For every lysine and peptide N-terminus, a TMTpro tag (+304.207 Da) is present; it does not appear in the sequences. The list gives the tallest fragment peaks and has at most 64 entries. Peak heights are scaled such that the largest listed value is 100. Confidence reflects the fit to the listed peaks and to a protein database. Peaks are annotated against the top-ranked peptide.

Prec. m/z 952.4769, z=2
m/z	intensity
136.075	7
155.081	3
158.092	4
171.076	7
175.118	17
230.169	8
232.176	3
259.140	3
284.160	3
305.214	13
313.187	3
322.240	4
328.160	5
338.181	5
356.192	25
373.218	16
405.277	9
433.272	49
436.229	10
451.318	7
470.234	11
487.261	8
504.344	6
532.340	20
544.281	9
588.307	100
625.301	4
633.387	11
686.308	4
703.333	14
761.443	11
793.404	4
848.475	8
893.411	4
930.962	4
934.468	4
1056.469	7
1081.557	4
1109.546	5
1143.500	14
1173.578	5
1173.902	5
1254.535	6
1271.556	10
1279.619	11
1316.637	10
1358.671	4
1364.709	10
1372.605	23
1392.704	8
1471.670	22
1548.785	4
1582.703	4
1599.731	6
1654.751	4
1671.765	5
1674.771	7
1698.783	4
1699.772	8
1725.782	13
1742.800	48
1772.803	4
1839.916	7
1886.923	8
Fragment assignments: 175.12 [y1]; 373.22 [y3]; 487.26 [y4]; 588.31 [y5]; 703.33 [y6]; 893.41 [y7]; 1056.47 [y8]; 1143.50 [y9]; 1271.56 [y10]; 1372.61 [y11]; 1471.67 [y12]; 433.27 [b1]; 532.34 [b2]; 633.39 [b3]; 761.44 [b4]; 848.48 [b5]; 1316.64 [b8]; 158.09 [y1-NH3]; 259.14 [y2-NH3]; 356.19 [y3-NH3]; 470.23 [y4-NH3]; 686.31 [y6-NH3]; 1254.54 [y10-NH3]; 405.28 [a1]; 504.34 [a2]; 136.08 [imm(Y)]; 305.21 [intact tag]
Candidate: QVTQSYW(+3.99)DTNPTR [high, 90%]
Elemental formula: C76[13C]7H127N21[15N]2O28
Calculated monoisotopic mass: 1902.9396 Da
Mass error: -0.2 ppm
Explained intensity: 63%
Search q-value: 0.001
Protein match: Thrombospondin-1 (Thbs1, P35441)
Location: 1042-1054
Species: Mus musculus
Observed mass: 1902.939 Da
Residues whose order the peaks leave open: P11-T12

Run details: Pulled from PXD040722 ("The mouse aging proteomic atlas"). The sample analysed here came from Mus musculus. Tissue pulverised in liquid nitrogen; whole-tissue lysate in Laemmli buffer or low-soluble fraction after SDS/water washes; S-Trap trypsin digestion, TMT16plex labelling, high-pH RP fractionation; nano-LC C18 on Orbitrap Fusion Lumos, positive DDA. Recorded for this sample: strain: C57BL/6J; genotype: wild type; mixed in run: ages 6, 15, 24 and 30 months. The peptides come from proteins digested with trypsin. MS used: Orbitrap Fusion Lumos.